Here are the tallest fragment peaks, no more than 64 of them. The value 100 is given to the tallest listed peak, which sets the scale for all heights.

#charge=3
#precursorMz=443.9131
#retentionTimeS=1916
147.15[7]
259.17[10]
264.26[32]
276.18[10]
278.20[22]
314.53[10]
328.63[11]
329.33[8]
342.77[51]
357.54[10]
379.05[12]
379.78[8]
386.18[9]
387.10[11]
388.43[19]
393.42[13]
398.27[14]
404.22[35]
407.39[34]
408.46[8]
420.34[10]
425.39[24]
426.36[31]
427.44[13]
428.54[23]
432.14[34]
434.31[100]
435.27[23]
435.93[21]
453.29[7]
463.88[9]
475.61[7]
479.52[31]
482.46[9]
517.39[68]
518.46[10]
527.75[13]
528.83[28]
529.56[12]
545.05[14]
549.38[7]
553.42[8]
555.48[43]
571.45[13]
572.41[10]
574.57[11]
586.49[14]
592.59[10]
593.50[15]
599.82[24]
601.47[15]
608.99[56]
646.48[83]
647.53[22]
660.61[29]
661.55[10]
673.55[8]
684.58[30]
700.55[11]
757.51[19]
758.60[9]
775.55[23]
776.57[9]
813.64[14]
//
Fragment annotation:
- 147.15: y1 +K
- 276.18: y2 +E
- 404.22: y3 +Q
- 517.39: y4 +L
- 646.48: y5 +E
- 775.55: y6 +E
- 388.43: y6++
- 545.05: y9++ +EAL
- 608.99: y10++ +K
- 555.48: b5
- 278.20: b5++
- 684.58: b6 +E
- 342.77: b6++
- 813.64: b7 +E
- 407.39: b7++
- 463.88: b8++ +L
- 592.59: b10++ +QE
- 425.39: b4-NH3
- 518.46: y4 isotope
- 647.53: y5 isotope
- 776.57: y6 isotope
Best hit: IKEALEELQEK, very strong, 99%
Formula: C58H100N14O21
Calculated monoisotopic mass: 1328.7187 Da
Error: -1.0 ppm
Explained intensity: 45%
Bonds covered: 8 of 10
Protein: Lon protease (lon, Q6MTF4)
Neutral mass: 1328.717 Da
Order not fixed by the main ion series: E3-L5

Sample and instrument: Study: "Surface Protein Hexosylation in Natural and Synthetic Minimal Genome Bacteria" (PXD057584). Species listed for the study: Mycoplasmoides genitalium G37 and Mycoplasma mycoides subsp. capri str. GM12. Proteins were proteolysed with trypsin. Run on LTQ Orbitrap Velos Pro. Low-resolution MS/MS; allow 0.5 m/z on fragment masses.